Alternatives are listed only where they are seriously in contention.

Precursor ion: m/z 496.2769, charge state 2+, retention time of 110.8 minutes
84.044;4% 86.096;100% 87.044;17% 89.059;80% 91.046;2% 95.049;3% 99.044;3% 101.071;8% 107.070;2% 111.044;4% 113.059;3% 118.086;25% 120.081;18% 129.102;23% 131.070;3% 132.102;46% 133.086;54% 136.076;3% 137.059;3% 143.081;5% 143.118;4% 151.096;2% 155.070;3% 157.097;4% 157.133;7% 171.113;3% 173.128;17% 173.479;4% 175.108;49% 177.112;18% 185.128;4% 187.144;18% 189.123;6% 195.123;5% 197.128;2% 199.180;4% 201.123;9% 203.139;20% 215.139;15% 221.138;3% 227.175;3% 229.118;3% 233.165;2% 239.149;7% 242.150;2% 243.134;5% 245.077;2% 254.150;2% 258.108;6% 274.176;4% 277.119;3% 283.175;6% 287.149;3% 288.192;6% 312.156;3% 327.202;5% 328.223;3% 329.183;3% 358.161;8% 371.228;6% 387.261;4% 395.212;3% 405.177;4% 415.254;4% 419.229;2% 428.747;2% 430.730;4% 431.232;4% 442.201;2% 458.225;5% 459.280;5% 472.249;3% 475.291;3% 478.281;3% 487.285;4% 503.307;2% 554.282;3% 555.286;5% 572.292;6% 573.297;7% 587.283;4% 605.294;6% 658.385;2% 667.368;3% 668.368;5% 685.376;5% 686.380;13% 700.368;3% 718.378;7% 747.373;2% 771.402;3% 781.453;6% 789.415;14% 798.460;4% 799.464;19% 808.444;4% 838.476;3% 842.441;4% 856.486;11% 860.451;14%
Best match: SLQEFLAAL
Chance of being right: 0.99
Monoisotopic mass: 990.5386 Da | Mass error: +0.7 ppm | Protein match: Protein NLRC5 (NLRC5, Q86WI3) | Position in protein: 516-524 | Neutral mass: 990.539 Da
Assignments:
132.102  y1
203.139  y2
274.176  y3
387.261  y4
201.123  b2
329.183  b3
458.225  b4
605.294  b5
718.378  b6
789.415  b7
860.451  b8
185.128  y2-H2O
312.156  b3-NH3
587.283  b5-H2O
700.368  b6-H2O
771.402  b7-H2O
842.441  b8-H2O
173.128  a2
405.177  internal QEF
84.044  immonium E-H2O
86.096  immonium L/I
101.071  immonium Q
120.081  immonium F

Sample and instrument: Taxonomy: Homo sapiens. Experimental condition: run type: fraction series; strain: SK-N-MC expressing HLA-A*02:01; material: cells; health: Ewing sarcoma; treatment: interferon gamma; dose: 100 IU/mL; time: 24 h; extract: HLA class I peptides (bb7.2 immunoprecipitation); fraction: 10. Sample preparation did not include digestion with a protease. MS/MS on Orbitrap Fusion, fragmentation by HCD.